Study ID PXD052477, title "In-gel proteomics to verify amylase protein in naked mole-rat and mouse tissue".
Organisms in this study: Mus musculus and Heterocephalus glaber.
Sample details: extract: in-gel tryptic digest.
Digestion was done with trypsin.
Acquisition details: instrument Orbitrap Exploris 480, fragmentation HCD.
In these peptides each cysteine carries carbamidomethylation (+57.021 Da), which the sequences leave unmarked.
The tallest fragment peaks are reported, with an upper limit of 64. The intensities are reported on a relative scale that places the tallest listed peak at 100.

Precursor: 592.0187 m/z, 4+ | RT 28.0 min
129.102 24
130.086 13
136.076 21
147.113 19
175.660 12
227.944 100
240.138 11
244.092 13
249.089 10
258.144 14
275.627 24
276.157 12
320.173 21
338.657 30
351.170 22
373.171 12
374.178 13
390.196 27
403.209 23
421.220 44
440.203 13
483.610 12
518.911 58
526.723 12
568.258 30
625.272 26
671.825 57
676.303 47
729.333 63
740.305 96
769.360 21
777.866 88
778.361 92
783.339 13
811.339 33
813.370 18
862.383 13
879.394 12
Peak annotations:
147.11  y1
276.16  y2
390.20  y3
671.83  y10²⁺
729.33  y11²⁺
777.87  y12²⁺
518.91  y12³⁺
813.37  y13²⁺
320.17  b2
421.22  b3
568.26  b4
625.27  b5
740.31  b6
811.34  b7
129.10  y1-H2O
130.09  y1-NH3
258.14  y2-H2O
373.17  y3-NH3
769.36  y12-NH3²⁺
862.38  y14-NH3²⁺
403.21  b3-H2O
275.63  b4-H2O²⁺
676.30  b6-CH4SO
244.09  NE internal
249.09  TM[Oxidation] internal
136.08  imm Y
778.36  y12²⁺+i
Best candidate: RYTM[Oxidation]GDAPDYDRSQW[Trp->Kynurenin]LNEK 0.80; alternatively something unlisted 0.20